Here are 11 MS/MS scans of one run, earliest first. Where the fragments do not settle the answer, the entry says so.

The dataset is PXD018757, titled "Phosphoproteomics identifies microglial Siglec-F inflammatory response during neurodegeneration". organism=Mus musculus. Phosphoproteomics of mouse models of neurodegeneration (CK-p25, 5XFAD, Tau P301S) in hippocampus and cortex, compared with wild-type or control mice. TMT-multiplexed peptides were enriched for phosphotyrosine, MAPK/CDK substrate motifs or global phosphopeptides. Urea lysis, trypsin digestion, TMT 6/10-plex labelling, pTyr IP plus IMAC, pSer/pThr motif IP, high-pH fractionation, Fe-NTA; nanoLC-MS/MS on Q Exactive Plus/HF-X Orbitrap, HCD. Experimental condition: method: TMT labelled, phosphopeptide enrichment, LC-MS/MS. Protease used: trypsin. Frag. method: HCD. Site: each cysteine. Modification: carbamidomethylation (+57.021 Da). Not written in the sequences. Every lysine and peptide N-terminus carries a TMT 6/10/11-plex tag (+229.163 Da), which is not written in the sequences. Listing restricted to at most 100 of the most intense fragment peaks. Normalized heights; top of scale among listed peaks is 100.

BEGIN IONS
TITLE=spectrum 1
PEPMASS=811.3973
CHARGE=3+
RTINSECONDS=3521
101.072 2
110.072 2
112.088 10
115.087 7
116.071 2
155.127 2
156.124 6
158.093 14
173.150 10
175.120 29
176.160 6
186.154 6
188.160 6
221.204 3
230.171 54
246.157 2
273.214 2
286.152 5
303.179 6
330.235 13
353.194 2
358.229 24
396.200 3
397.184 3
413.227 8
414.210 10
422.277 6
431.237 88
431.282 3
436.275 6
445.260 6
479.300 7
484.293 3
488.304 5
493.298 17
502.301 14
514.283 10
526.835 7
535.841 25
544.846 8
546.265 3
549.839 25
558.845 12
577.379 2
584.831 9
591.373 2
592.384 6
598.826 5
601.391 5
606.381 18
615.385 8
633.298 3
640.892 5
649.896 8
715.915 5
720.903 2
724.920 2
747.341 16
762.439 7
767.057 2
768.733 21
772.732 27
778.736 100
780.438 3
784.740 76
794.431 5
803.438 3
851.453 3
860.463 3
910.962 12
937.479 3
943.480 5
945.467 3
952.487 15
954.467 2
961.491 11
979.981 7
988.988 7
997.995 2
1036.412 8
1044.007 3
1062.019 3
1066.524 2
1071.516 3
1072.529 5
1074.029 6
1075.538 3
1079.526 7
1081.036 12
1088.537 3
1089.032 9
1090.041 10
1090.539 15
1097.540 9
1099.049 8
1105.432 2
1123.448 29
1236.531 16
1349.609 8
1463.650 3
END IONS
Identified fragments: 175.120 -> y1; 246.157 -> y2; 303.179 -> y3; 431.237 -> y4; 546.265 -> y5; 633.298 -> y6; 747.341 -> y7; 1036.412 -> y9; 1123.448 -> y10; 1236.531 -> y11; 1349.609 -> y12; 1463.650 -> y13; 910.962 -> y14^2+; 358.229 -> b1; 445.260 -> b2; 598.826 -> b6^2+; 158.093 -> y1-NH3; 286.152 -> y3-NH3; 413.227 -> y4-H2O; 414.210 -> y4-NH3; 1105.432 -> y10-H2O; 945.467 -> y15-H3PO4^2+; 988.988 -> y16-H3PO4^2+; 514.283 -> b3-H3PO4; 952.487 -> b4-NH3; 436.275 -> b4-H3PO4^2+; 493.298 -> b5-H3PO4^2+; 549.839 -> b6-H3PO4^2+; 606.381 -> b7-H3PO4^2+; 649.896 -> b8-H3PO4^2+; 794.431 -> b10-H3PO4^2+; 851.453 -> b11-H3PO4^2+; 330.235 -> a1; 778.736 -> prec-H3PO4^3+; 101.072 -> imm Q; 112.088 -> imm R-NH3; 230.171 -> tag ion
Top candidate: QSS[+79.9663]KNLLSCENSDQGAR
Assignment confidence: 98%
Chemical formula: C89[13C]8H165N28[15N]2O38PS

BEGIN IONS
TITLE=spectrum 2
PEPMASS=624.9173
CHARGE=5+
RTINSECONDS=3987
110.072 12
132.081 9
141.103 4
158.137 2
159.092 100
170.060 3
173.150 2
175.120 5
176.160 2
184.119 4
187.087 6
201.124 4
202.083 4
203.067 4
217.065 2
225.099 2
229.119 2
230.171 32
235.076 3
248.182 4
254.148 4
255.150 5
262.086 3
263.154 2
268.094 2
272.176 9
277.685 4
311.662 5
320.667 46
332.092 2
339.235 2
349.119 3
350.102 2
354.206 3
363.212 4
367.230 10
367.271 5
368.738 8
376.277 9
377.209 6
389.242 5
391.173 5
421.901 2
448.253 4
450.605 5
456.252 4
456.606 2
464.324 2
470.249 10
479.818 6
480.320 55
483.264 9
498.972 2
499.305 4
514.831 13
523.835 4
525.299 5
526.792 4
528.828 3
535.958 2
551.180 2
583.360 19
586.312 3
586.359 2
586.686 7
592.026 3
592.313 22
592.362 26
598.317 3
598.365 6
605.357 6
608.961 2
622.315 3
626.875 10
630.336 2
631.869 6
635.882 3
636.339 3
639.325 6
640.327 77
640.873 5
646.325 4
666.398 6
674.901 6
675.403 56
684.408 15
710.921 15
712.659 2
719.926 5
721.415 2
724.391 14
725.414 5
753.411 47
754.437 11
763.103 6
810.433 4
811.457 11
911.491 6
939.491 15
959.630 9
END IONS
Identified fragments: 376.277 -> y1; 367.271 -> y2^2+; 959.630 -> y4; 480.320 -> y4^2+; 421.901 -> y6^3+; 724.391 -> y8^2+; 483.264 -> y8^3+; 535.958 -> y10^3+; 367.230 -> b1; 184.119 -> b1^2+; 525.299 -> b3; 263.154 -> b3^2+; 640.327 -> b4; 320.667 -> b4^2+; 753.411 -> b5; 377.209 -> b5^2+; 939.491 -> b6; 470.249 -> b6^2+; 526.792 -> b7^2+; 514.831 -> y5-H3PO4^2+; 583.360 -> y6-H3PO4^2+; 626.875 -> y7-H3PO4^2+; 675.403 -> y8-H3PO4^2+; 710.921 -> y9-H3PO4^2+; 754.437 -> y10-H3PO4^2+; 811.457 -> y11-H3PO4^2+; 254.148 -> b3-H2O^2+; 622.315 -> b4-H2O; 311.662 -> b4-H2O^2+; 339.235 -> a1; 725.414 -> a5; 911.491 -> a6; 201.124 -> internal DL-CO; 202.083 -> internal NS; 203.067 -> internal DS; 217.065 -> internal SM[+15.9949]-H2O; 225.099 -> internal SH; 229.119 -> internal DL; 235.076 -> internal SM[+15.9949]; 262.086 -> internal M[+15.9949]N; 332.092 -> internal DSM[+15.9949]-H2O; 349.119 -> internal SM[+15.9949]N; 350.102 -> internal DSM[+15.9949]; 110.072 -> imm H; 159.092 -> imm W; 230.171 -> tag ion
Top candidate: HGTDLWIDSM[+15.9949]NSAPSHS[+79.9663]PEKK
Assignment confidence: 90%
Alternative assignments: HGTDLWIDSM[+15.9949]NSAPS[+79.9663]HSPEKK, probability 10%
Localization is not certain.
Chemical formula: C124[13C]12H214N32[15N]3O44PS

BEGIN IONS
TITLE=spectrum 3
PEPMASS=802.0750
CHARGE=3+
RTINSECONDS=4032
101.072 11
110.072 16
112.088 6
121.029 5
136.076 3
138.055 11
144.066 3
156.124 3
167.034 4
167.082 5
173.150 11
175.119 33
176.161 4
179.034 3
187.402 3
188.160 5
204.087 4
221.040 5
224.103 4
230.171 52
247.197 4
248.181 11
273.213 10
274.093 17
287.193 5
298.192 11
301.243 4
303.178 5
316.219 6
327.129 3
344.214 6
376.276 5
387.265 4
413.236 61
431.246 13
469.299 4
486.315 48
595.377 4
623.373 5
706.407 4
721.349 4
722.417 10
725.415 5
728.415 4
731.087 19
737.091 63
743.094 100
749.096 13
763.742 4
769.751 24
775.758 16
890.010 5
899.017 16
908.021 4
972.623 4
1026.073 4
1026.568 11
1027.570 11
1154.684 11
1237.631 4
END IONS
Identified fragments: 175.119 -> y1; 303.178 -> y2; 387.265 -> y4^2+; 486.315 -> y6^2+; 287.193 -> b1; 344.214 -> b2; 721.349 -> b5; 1154.684 -> y9-H3PO4; 413.236 -> b3-H3PO4; 623.373 -> b5-H3PO4; 316.219 -> a2; 101.072 -> imm Q; 112.088 -> imm R-NH3; 230.171 -> tag ion
Top candidate: GGS[+79.9663]PLTTTQGGS[+79.9663]PTKLQR
Assignment confidence: 90%
Chemical formula: C90[13C]8H170N26[15N]2O37P2

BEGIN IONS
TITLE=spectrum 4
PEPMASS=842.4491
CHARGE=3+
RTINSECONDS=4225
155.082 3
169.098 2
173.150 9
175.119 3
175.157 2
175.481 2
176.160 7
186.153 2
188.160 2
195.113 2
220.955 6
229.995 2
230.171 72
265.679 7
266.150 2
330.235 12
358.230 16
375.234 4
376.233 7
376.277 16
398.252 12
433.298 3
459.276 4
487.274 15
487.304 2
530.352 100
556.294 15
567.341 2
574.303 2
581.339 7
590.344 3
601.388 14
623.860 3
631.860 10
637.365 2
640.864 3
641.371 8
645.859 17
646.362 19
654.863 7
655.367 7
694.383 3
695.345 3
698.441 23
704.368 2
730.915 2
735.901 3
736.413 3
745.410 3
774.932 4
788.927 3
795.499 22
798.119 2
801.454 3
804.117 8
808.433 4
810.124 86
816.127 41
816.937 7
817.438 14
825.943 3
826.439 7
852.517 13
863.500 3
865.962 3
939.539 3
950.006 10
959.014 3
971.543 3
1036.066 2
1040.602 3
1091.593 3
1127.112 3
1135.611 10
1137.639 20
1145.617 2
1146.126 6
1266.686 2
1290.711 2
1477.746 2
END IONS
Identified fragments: 376.277 -> y1; 433.298 -> y2; 530.352 -> y3; 265.679 -> y3^2+; 601.388 -> y4; 698.441 -> y5; 795.499 -> y6; 398.252 -> y6^2+; 852.517 -> y7; 939.539 -> y8; 1040.602 -> y9; 1137.639 -> y10; 1266.686 -> y11; 358.230 -> b1; 487.274 -> b2; 574.303 -> b3; 556.294 -> b3-H2O; 581.339 -> b6-H3PO4^2+; 1290.711 -> b7-H3PO4; 645.859 -> b7-H3PO4^2+; 694.383 -> b8-H3PO4^2+; 816.937 -> b11-H3PO4^2+; 330.235 -> a1; 459.276 -> a2; 155.082 -> internal GP; 169.098 -> internal PA; 195.113 -> internal PP; 266.150 -> internal PPA; 230.171 -> tag ion; 646.362 -> b7-H3PO4^2+ isotope; 817.438 -> b11-H3PO4^2+ isotope
Top candidate: QESFT[+79.9663]KEPTSGPPAPGK
Assignment confidence: 55%
Alternative assignments: QES[+79.9663]FTKEPTSGPPAPGK, probability 45%
Localization is not certain.

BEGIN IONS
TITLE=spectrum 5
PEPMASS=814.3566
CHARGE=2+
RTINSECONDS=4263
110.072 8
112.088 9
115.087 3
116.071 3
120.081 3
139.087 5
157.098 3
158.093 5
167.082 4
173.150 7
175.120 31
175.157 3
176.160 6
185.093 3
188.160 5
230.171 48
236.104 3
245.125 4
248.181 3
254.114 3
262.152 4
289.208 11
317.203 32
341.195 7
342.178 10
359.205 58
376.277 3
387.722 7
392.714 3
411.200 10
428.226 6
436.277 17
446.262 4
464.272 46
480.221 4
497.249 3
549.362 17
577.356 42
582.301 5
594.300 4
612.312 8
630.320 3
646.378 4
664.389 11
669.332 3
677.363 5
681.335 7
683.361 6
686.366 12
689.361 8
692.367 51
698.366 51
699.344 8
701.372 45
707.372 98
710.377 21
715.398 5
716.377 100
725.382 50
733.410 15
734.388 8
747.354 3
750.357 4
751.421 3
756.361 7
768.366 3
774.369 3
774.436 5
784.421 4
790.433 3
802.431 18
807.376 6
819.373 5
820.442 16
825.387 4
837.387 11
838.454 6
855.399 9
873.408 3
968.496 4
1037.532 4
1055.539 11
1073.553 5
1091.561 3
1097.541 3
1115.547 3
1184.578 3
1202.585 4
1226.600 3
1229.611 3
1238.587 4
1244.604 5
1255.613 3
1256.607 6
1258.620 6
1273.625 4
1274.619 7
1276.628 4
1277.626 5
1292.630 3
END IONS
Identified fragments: 175.120 -> y1; 262.152 -> y2; 359.205 -> y3; 317.203 -> b1; 464.272 -> b2; 577.356 -> b3; 664.389 -> b4; 158.093 -> y1-NH3; 245.125 -> y2-NH3; 341.195 -> y3-H2O; 342.178 -> y3-NH3; 428.226 -> y4-H3PO4; 612.312 -> y6-H3PO4; 699.344 -> y7-H3PO4; 446.262 -> b2-H2O; 646.378 -> b4-H2O; 733.410 -> b5-H3PO4; 820.442 -> b6-H3PO4; 289.208 -> a1; 436.277 -> a2; 549.362 -> a3; 112.088 -> imm R-NH3; 120.081 -> imm F; 230.171 -> tag ion
Top candidate: SFISS[+79.9663]SPSS[+79.9663]PSR
Assignment confidence: 55%
Alternative assignments: SFISSS[+79.9663]PSS[+79.9663]PSR, probability 35%
Localization is not certain.

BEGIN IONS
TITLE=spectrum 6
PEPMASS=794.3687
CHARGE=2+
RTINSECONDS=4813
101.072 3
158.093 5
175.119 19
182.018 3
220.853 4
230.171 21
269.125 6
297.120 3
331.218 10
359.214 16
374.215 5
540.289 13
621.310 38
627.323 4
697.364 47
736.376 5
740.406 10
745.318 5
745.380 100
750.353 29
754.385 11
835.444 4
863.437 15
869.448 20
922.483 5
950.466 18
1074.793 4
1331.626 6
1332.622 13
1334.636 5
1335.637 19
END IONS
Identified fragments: 175.119 -> y1; 374.215 -> y3; 359.214 -> b1; 621.310 -> b3; 750.353 -> b4; 863.437 -> b5; 950.466 -> b6; 158.093 -> y1-NH3; 540.289 -> y5-H3PO4; 627.323 -> y6-H3PO4; 740.406 -> y7-H3PO4; 869.448 -> y8-H3PO4; 331.218 -> a1; 835.444 -> a5; 745.380 -> prec-H3PO4^2+; 101.072 -> imm Q; 230.171 -> tag ion
Top candidate: EFDELSPS[+79.9663]AQR
Assignment confidence: 98%
Chemical formula: C62[13C]4H104N16[15N]O26P | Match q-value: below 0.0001

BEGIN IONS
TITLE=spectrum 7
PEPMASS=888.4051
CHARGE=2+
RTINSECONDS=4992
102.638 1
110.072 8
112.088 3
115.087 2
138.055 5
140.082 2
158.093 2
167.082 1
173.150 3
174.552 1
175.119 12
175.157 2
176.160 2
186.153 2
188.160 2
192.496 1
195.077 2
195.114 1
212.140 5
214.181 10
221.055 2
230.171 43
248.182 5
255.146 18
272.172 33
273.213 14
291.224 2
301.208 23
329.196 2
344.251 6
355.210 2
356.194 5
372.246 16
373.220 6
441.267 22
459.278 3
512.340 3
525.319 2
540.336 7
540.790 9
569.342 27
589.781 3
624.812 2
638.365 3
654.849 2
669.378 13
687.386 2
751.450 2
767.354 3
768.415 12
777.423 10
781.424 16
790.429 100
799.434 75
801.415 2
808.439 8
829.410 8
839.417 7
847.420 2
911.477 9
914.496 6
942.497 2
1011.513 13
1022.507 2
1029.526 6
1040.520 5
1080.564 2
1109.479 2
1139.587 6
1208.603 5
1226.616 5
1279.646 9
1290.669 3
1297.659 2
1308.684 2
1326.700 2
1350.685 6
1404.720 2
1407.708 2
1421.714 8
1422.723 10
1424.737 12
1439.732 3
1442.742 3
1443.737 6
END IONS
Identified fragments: 175.119 -> y1; 272.172 -> y2; 373.220 -> y3; 569.342 -> y5; 301.208 -> b1; 372.246 -> b2; 767.354 -> b5; 158.093 -> y1-NH3; 255.146 -> y2-NH3; 355.210 -> y3-H2O; 356.194 -> y3-NH3; 638.365 -> y6-H3PO4; 751.450 -> y7-H3PO4; 911.477 -> y8-H3PO4; 1040.520 -> y9-H3PO4; 1139.587 -> y10-H3PO4; 441.267 -> b3-H3PO4; 540.336 -> b4-H3PO4; 669.378 -> b5-H3PO4; 829.410 -> b6-H3PO4; 942.497 -> b7-H3PO4; 273.213 -> a1; 344.251 -> a2; 839.417 -> prec-H3PO4^2+; 112.088 -> imm R-NH3; 230.171 -> tag ion
Top candidate: AAS[+79.9663]VECIS[+79.9663]PVTPR
Assignment confidence: 99%
Chemical formula: C66[13C]4H121N18[15N]O28P2S

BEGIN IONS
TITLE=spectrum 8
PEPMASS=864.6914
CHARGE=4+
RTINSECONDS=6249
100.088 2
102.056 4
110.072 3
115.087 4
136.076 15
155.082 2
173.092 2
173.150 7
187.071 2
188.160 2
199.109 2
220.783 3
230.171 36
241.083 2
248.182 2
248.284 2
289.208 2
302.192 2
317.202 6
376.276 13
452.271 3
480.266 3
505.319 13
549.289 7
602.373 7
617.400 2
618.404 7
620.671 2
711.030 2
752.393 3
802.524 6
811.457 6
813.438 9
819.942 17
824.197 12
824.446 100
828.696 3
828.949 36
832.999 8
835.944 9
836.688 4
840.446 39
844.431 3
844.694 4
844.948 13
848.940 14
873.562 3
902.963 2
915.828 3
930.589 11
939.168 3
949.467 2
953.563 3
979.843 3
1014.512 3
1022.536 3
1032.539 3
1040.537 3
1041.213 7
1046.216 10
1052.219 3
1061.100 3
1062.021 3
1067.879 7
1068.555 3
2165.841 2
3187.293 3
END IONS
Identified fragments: 376.276 -> y1; 505.319 -> y2; 618.404 -> y3; 802.524 -> y5; 873.562 -> y6; 317.202 -> b1; 480.266 -> b2; 549.289 -> b3-H3PO4; 289.208 -> a1; 452.271 -> a2; 102.056 -> imm E; 136.076 -> imm Y; 230.171 -> tag ion
Top candidate: SYS[+79.9663]TESYGASQTRPVSARPTM[+15.9949]AALLEK
Assignment confidence: 70%
Alternative assignments: SYST[+79.9663]ESYGASQTRPVSARPTM[+15.9949]AALLEK, probability 5%; SYSTESY[+79.9663]GASQTRPVSARPTM[+15.9949]AALLEK, probability 5%
Localization is not certain.

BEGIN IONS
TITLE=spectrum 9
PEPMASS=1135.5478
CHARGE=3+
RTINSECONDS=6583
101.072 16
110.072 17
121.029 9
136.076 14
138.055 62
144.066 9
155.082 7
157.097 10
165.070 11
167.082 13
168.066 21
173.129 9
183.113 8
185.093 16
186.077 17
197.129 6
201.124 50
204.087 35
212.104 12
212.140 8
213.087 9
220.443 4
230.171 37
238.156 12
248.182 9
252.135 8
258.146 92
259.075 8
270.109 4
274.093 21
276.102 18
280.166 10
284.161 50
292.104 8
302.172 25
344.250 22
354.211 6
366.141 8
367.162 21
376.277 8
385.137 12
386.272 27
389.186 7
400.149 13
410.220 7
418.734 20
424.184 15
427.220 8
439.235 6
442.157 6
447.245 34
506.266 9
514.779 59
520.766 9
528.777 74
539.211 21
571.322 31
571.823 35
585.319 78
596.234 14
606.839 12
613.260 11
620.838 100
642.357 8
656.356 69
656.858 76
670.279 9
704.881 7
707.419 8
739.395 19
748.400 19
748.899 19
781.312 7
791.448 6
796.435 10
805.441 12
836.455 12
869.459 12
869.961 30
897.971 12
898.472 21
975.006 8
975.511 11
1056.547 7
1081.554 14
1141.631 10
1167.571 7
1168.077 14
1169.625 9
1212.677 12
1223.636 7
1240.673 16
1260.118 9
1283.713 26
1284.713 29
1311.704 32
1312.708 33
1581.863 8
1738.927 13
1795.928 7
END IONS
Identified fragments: 400.149 -> y3; 386.272 -> b1; 707.419 -> b4; 354.211 -> b4^2+; 836.455 -> b5; 418.734 -> b5^2+; 447.245 -> b6^2+; 1056.547 -> b7; 528.777 -> b7^2+; 1169.625 -> b8; 585.319 -> b8^2+; 1240.673 -> b9; 620.838 -> b9^2+; 1311.704 -> b10; 656.356 -> b10^2+; 704.881 -> b11^2+; 748.400 -> b12^2+; 869.459 -> b14^2+; 897.971 -> b15^2+; 975.006 -> b17^2+; 201.124 -> y2-H3PO4; 302.172 -> y3-H3PO4; 410.220 -> b5-NH3^2+; 1223.636 -> b9-NH3; 739.395 -> b12-H2O^2+; 796.435 -> b13-NH3^2+; 1141.631 -> a8; 1212.677 -> a9; 1283.713 -> a10; 212.104 -> internal GPG; 252.135 -> internal PGP; 270.109 -> internal GPD; 367.162 -> internal PGPD; 385.137 -> internal PDGD; 389.186 -> internal M[+15.9949]QL; 424.184 -> internal PGPDG; 427.220 -> internal PSLE; 442.157 -> internal PDGDG; 539.211 -> internal PGPDGD; 101.072 -> imm Q; 110.072 -> imm H; 136.076 -> imm Y; 230.171 -> tag ion; 656.858 -> b10^2+ isotope; 748.899 -> b12^2+ isotope; 898.472 -> b15^2+ isotope; 975.511 -> b17^2+ isotope; 1284.713 -> a10 isotope; 1312.708 -> b10 isotope
Top candidate: RPSHEGYLAAPSLEGPGPDGDGQM[+15.9949]QLVTS[+79.9663]L
Assignment confidence: 95%
Chemical formula: C140[13C]4H228N38[15N]O52PS

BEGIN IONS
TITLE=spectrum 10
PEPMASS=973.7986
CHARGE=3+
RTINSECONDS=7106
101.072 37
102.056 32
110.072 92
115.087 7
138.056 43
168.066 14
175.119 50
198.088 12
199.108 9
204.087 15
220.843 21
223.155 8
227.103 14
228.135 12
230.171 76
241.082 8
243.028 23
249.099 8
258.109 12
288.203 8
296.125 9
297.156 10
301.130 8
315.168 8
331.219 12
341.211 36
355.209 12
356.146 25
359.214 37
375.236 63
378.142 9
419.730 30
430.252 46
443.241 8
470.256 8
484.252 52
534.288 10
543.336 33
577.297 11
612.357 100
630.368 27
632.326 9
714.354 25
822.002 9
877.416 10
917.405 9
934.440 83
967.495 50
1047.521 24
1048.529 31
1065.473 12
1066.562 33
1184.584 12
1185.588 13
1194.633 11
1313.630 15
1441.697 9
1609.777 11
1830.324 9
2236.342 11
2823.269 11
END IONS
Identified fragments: 175.119 -> y1; 288.203 -> y2; 375.236 -> y3; 577.297 -> y5; 714.354 -> y6; 877.416 -> y7; 934.440 -> y8; 1047.521 -> y9; 1184.584 -> y10; 1313.630 -> y11; 1441.697 -> y12; 359.214 -> b1; 430.252 -> b2; 543.336 -> b3; 1065.473 -> b7; 1609.777 -> y14-H2O; 612.357 -> b4-H3PO4; 967.495 -> b7-H3PO4; 1066.562 -> b8-H3PO4; 1194.633 -> b9-H3PO4; 331.219 -> a1; 199.108 -> internal PE-CO; 227.103 -> internal PE; 228.135 -> internal VQ; 258.109 -> internal QE; 297.156 -> internal VQS-H2O; 301.130 -> internal YH; 315.168 -> internal VQS; 356.146 -> internal PEE; 378.142 -> internal LS[+79.9663]P; 101.072 -> imm Q; 102.056 -> imm E; 110.072 -> imm H; 230.171 -> tag ion; 1048.529 -> y9 isotope; 1185.588 -> y10 isotope
Top candidate: EALS[+79.9663]PEEVQSVQEHLGYHSDSLR
Assignment confidence: 99%
Chemical formula: C119[13C]4H193N33[15N]O46P

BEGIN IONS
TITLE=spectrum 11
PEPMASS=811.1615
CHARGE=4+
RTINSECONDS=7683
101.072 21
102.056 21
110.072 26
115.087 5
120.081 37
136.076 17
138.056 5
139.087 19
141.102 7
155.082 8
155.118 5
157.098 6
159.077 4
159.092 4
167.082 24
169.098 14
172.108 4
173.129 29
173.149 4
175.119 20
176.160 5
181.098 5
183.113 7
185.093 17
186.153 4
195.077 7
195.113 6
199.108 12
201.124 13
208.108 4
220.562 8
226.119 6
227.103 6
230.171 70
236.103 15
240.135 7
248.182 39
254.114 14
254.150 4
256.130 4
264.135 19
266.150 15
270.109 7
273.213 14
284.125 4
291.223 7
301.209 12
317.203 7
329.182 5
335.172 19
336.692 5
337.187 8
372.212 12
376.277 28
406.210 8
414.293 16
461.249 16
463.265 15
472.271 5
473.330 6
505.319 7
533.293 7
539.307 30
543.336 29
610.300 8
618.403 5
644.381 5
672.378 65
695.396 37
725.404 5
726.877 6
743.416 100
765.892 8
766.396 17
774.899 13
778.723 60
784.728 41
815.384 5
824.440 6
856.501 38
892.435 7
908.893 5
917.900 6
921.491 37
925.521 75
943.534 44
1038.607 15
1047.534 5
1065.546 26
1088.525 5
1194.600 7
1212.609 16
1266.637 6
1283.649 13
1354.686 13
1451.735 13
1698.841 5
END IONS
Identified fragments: 175.119 -> y1; 539.307 -> y5; 695.396 -> y7; 824.440 -> y8; 921.491 -> y9; 461.249 -> y9^2+; 1065.546 -> y11; 1212.609 -> y12; 1283.649 -> y13; 1354.686 -> y14; 1451.735 -> y15; 774.899 -> y16^2+; 301.209 -> b1; 414.293 -> b2; 543.336 -> b3; 672.378 -> b4; 743.416 -> b5; 856.501 -> b6; 943.534 -> b7; 1047.534 -> y11-H2O; 1194.600 -> y12-H2O; 765.892 -> y16-H2O^2+; 725.404 -> b5-H2O; 925.521 -> b7-H2O; 1038.607 -> b8-H2O; 273.213 -> a1; 644.381 -> a4; 141.102 -> internal PA-CO; 157.098 -> internal GV; 167.082 -> internal PS-H2O; 169.098 -> internal PA; 173.129 -> internal LS-CO; 183.113 -> internal LS-H2O; 185.093 -> internal PS; 195.113 -> internal PP; 199.108 -> internal PE-CO; 201.124 -> internal LS; 227.103 -> internal PE; 240.135 -> internal PAA; 266.150 -> internal PPA; 284.125 -> internal PEG; 329.182 -> internal SIQ; 337.187 -> internal PPAA; 101.072 -> imm Q; 102.056 -> imm E; 110.072 -> imm H; 120.081 -> imm F; 230.171 -> tag ion
Top candidate: ALEEALSIQAS[+79.9663]PSSPPAAFGSPEGVGGHLR
Assignment confidence: 55%
Alternative assignments: ALEEALSIQASPSS[+79.9663]PPAAFGSPEGVGGHLR, probability 35%; ALEEALSIQASPS[+79.9663]SPPAAFGSPEGVGGHLR, probability 10%
Localization is not certain.